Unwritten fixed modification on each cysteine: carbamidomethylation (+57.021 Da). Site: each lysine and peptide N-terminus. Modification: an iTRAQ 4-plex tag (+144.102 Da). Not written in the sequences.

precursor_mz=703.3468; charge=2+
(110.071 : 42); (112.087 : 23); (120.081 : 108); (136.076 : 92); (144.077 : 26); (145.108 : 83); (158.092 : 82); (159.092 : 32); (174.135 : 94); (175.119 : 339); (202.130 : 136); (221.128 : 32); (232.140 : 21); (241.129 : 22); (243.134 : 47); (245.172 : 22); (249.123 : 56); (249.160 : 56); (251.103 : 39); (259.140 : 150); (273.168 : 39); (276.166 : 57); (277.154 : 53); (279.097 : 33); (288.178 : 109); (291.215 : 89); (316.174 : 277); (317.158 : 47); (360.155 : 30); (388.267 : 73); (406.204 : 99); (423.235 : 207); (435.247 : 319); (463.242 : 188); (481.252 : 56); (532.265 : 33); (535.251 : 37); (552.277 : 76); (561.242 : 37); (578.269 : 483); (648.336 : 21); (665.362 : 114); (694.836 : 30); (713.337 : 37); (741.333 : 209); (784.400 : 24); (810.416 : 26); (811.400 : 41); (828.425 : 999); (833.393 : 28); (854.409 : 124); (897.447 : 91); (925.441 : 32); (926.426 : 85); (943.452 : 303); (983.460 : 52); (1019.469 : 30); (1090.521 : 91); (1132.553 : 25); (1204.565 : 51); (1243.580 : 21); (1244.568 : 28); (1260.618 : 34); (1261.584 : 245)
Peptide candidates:
* GNFN[Deamidated]YIEFTR (prob. 0.99)
Precursor error: -0.4 ppm | Backbone bonds with an ion: 9 of 9 | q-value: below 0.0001 | Precursor neutral mass: 1404.679 Da | Order taken from the database: none
Peaks accounted for: y1 (175.119), y2 (276.166), y3 (423.235), y4 (552.277), y5 (665.362), y6 (828.425), y7 (943.452), y8 (1090.521), y9 (1204.565), b1 (202.130), b2 (316.174), b3 (463.242), b4 (578.269), b5 (741.333), b6 (854.409), b7 (983.460), y1-17 (158.092), y2-17 (259.140), y3-17 (406.204), y4-17 (535.251), y5-17 (648.336), y6-18 (810.416), y6-17 (811.400), y7-18 (925.441), y7-17 (926.426), b4-17 (561.242), a1 (174.135), a2 (288.178), a3 (435.247), a5 (713.337), precursor-17^2 (694.836), internal-FT-28 (221.128), internal-IE (243.134), internal-FT (249.123), internal-YI-28 (249.160), internal-N[Deamidated]Y-28 (251.103), internal-YI (277.154), internal-N[Deamidated]Y (279.097), imm(R-17) (112.087), imm(F) (120.081), imm(Y) (136.076), intact tag (145.108)

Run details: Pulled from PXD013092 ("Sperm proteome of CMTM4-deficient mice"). The sample was obtained from Mus musculus. Sample details: material: sperm; itraq mix: Cmtm4 knockout and wild type. Proteolytic enzyme: trypsin. Measurements were performed with Q Exactive as the instrument.